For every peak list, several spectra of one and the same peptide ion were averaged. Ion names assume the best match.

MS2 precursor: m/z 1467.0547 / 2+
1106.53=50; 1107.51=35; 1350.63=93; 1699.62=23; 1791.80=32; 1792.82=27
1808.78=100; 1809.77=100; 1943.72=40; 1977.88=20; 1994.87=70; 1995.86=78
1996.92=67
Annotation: 1106.53 = y10, 1808.78 = y16, 1994.87 = y18 +AD, 1699.62 = b15, 1977.88 = y18-NH3, 1107.51 = y10 iso1, 1809.77 = y16 iso1, 1995.86 = y18 iso1
Potential peptides:
  AFEDDDMDADNTEDDKDEADDASQQK: 0.60

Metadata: Biological source: Plasmodium falciparum. Fragmentation = CID. Expect fragment mass errors of up to 0.5 m/z.